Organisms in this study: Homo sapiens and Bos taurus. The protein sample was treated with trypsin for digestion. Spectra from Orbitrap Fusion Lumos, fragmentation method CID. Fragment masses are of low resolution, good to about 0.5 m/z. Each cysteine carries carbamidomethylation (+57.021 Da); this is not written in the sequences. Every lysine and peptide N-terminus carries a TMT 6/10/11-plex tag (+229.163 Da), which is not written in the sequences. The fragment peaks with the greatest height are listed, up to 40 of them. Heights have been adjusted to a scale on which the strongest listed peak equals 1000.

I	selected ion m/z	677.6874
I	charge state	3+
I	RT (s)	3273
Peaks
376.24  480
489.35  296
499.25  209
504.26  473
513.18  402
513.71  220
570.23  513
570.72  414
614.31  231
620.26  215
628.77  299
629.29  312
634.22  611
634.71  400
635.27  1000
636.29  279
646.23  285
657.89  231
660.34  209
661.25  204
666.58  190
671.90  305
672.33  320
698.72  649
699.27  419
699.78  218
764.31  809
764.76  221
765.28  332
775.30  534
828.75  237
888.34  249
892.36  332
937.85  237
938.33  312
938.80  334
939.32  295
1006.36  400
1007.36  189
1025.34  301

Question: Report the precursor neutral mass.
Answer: Result 2030.040 Da; calc: (m/z − 1.00728) × 3.

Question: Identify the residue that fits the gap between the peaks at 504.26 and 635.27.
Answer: Gap of 131.01 observed, consistent with residue mass 131.04 for methionine (M).

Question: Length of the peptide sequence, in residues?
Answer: The peptide is 12 residues long.

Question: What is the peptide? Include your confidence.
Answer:
- RMEELHNQEMQK, near certain

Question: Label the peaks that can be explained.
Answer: 376.24 [y(1)] | 499.25 [b(2)-H2O] | 504.26 [y(2)] | 513.18 [b(6)^2+] | 570.23 [b(7)^2+] | 620.26 [y(8)-NH3^2+ or y(8)-H2O^2+] | 629.29 [y(8)^2+] | 634.22 [b(8)^2+] | 635.27 [y(3)] | 636.29 [y(3) isotope] | 646.23 [b(3)] | 671.90 [prec-H2O^3+] | 698.72 [b(9)^2+] | 764.31 [y(4)] | 764.76 [b(10)^2+] | 775.30 [b(4)] | 828.75 [b(11)^2+] | 888.34 [b(5)] | 892.36 [y(5)] | 1006.36 [y(6)] | 1007.36 [y(6) isotope]

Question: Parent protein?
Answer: Splicing factor, proline- and glutamine-rich (SFPQ, P23246, Homo sapiens), residues 548 to 559 (not unique: other genes encoding it, 1).

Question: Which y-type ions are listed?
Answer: y1, y2, y3, y4, y5, y6 and y8.

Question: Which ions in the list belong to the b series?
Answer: b3, b4, b5, b6, b7, b8, b9, b10 and b11.